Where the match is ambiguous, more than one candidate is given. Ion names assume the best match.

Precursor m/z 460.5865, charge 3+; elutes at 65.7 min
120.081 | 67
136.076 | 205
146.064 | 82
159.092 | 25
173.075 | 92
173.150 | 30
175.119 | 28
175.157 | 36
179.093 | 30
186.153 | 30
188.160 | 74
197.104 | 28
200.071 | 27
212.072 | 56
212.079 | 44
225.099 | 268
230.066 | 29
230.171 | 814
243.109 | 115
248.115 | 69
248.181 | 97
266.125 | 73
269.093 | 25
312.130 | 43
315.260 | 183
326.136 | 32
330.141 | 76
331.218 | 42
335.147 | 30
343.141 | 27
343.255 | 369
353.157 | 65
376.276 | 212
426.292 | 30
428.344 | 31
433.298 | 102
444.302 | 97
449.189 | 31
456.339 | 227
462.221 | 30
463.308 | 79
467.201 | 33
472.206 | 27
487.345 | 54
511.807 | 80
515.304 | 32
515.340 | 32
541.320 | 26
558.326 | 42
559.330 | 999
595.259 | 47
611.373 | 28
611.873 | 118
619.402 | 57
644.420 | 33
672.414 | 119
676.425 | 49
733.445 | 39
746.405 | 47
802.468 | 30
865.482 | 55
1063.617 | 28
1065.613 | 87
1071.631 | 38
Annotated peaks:
y2	243.109
y3	330.141
y4	467.201
y6	595.259
b1	343.255
b2	444.302
b3	559.330
b4	672.414
y2-18	225.099
y3-18	312.130
y4-18	449.189
b2-18	426.292
b3-18	541.320
a1	315.260
a4	644.420
int(GAH)	266.125
int(GAHS)	353.157
intact tag	230.171
Call: [+229.1629]-LTDLLGAHSHS (confident)
Molecular formula: C57[13C]4H99N16[15N]O19
Calculated mass: 1378.7408 Da
Explained intensity: 56%
Cleavages seen: 8 of 10
Organism: Mus musculus
Neutral mass: 1378.738 Da

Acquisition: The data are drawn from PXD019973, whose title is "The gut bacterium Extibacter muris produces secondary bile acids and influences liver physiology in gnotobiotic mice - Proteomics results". organism=Mus musculus. Sample conditions: material: liver. The sample was digested using trypsin. Measurements were performed with Q Exactive HF as the instrument.